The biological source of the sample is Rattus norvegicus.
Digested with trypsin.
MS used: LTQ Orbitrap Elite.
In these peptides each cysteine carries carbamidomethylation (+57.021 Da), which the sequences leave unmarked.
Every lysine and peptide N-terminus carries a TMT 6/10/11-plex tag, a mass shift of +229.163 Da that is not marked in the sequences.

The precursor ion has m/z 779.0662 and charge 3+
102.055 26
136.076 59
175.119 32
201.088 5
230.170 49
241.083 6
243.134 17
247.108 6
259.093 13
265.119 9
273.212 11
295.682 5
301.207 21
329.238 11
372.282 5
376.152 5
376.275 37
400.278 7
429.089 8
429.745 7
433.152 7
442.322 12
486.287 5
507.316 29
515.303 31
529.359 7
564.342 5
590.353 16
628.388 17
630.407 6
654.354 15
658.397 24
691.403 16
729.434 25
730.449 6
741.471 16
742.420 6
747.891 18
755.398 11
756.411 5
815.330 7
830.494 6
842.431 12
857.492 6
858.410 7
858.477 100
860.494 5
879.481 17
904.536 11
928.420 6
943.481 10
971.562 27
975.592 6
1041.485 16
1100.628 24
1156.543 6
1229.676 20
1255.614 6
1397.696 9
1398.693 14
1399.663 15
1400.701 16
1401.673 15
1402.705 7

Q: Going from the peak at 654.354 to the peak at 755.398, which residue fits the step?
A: Measured gap 101.044 versus residue mass 101.048: a match to threonine (T).

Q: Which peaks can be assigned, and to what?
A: imm E = 102.055; imm Y = 136.076; cleaved tag = 230.170; b_1 = 329.238; y_1 = 376.275; b_2 = 442.322; y_2 = 507.316; b_3 = 529.359; y_3-CH4SO = 590.353; y_3 = 654.354; b_4 = 658.397; y_4-CH4SO = 691.403; b_5 = 729.434; y_4 = 755.398; y_5 = 842.431; b_6 = 858.477; y_6-CH4SO = 879.481; y_6 = 943.481; b_7 = 971.562

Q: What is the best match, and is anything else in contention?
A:
- VISEAELEEYTSTM(ox)MK	95%